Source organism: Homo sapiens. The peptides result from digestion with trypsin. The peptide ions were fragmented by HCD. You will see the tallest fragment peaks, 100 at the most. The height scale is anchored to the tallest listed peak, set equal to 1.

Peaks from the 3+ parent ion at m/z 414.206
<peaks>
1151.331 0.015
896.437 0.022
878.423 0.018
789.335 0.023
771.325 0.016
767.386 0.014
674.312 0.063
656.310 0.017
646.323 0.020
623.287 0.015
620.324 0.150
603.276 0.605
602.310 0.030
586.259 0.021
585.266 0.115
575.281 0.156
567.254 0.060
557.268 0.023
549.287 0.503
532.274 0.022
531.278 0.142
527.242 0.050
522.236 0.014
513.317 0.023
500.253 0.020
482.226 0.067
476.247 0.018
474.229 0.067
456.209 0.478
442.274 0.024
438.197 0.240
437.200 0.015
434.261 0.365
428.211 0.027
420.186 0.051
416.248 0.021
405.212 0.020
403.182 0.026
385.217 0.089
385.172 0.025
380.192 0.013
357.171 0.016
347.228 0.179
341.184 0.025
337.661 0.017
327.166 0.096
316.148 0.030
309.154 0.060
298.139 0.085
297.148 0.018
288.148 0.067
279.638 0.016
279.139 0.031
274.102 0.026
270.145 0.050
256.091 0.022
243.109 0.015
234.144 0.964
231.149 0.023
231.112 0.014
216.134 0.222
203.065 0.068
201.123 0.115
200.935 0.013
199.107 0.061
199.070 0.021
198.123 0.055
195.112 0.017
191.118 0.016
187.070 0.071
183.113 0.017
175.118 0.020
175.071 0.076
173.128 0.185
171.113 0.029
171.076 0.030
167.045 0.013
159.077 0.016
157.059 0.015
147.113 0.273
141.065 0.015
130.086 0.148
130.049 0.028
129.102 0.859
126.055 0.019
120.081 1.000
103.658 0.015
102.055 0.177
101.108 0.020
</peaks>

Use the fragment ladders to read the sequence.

The precursor sits at m/z 414.206 with charge 3+, so the neutral mass is 1239.596 Da.

Reading from the C-terminal end, the y series starts at water plus a proton (19.018):
y1 147.113: +128.095 = K
y2 234.144: +87.031 = S
y3 347.228: +113.084 = L/I
y4 434.261: +87.033 = S
y5 549.287: +115.026 = D
y6 620.324: +71.037 = A
y7 767.386: +147.062 = F
y8 896.437: +129.051 = E
MH+ - last y ion: 344.17 = a stretch of undetermined residues

That gives {344.17}EFADSLSK; these steps do not settle the rest. Leu and Ile weigh the same, so both are written L.

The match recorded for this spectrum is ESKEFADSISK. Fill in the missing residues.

ESK accounts for the 344.17 gap (calc. 344.170).
Its calculated mass is 1239.598 Da, and the precursor gives 1239.596.

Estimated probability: 0.99
Peak annotations:
147.113 y1
234.144 y2
347.228 y3
434.261 y4
549.287 y5
620.324 y6
767.386 y7
896.437 y8
129.102 y1-H2O
130.086 y1-NH3
216.134 y2-H2O
416.248 y4-H2O
531.278 y5-H2O
602.310 y6-H2O
878.423 y8-H2O
199.070 b2-H2O
327.166 b3-H2O
456.209 b4-H2O
603.276 b5-H2O
674.312 b6-H2O
337.661 b6-H2O(2+)
789.335 b7-H2O
102.055 a1
159.077 internal-AD-CO
173.128 internal-SI-CO
175.071 internal-DS-CO
183.113 internal-SI-H2O
187.070 internal-AD
201.123 internal-SI
203.065 internal-DS
256.091 internal-ADS-H2O
274.102 internal-ADS
298.139 internal-DSI-H2O
316.148 internal-DSI
403.182 internal-DSIS
405.212 internal-KEF
476.247 internal-KEFA
101.108 immonium K
120.081 immonium F